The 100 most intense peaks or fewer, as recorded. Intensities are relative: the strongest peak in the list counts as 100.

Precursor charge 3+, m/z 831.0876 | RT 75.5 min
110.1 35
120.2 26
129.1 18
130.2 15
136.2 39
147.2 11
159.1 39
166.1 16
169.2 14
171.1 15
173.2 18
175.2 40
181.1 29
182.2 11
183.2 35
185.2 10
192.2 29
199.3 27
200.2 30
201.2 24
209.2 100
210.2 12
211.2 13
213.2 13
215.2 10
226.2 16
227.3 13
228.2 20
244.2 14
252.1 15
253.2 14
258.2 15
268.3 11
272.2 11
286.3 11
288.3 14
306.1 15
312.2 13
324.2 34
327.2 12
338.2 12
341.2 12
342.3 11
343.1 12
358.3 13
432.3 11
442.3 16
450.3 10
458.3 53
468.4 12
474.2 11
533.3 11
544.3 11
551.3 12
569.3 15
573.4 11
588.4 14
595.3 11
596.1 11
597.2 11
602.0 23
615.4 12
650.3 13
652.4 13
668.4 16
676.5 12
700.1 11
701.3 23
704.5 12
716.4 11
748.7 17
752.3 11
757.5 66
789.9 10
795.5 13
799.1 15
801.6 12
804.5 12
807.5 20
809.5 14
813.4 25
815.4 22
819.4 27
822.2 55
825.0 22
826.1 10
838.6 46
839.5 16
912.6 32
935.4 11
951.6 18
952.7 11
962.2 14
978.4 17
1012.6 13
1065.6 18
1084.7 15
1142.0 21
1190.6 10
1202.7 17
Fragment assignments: 209.2 is b2, 757.5 is y13++, 458.3 is y4, 838.6 is y7, 175.2 is y1, 136.2 is Imm-Y, 110.1 is Imm-H, 324.2 is b3, 912.6 is y15++, 181.1 is a2, 120.2 is Imm-F, 815.4 is b8, 1142.0 is y20++, 1065.6 is y9, 951.6 is y8, 978.4 is b9, 1202.7 is y10, 839.5 is y7 iso1, 668.4 is b7, 306.1 is b3-H2O, 1084.7 is y19++, 569.3 is b6, 288.3 is y2, 962.2 is y16++, 650.3 is b7-H2O, 652.4 is y11++, 1012.6 is y17++, 573.4 is y5, 952.7 is y8 iso1
Proposed peptides:
1. AHDGSTVFYPLTHNLHQDGILR (confidence 0.99)
Elemental formula: C111H167N33O33 | Error: +0.2 ppm | Matched intensity: 41% | Backbone bonds with an ion: 16 of 21 | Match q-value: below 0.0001 | Order not shown by the fragments: A1-H2, G4-S5, P10-L11, H16-Q17, G19-I20

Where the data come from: The sample derives from Salmonella phage SPN3US. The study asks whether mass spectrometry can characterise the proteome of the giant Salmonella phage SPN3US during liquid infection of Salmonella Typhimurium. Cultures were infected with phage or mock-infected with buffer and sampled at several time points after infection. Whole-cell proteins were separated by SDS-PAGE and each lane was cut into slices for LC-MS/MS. Experimental condition: material: cells; medium: M9CA medium with glucose. The peptides come from proteins digested with trypsin. Mass spectrometer: Orbitrap Fusion Lumos. Expect fragment mass errors of up to 0.5 m/z.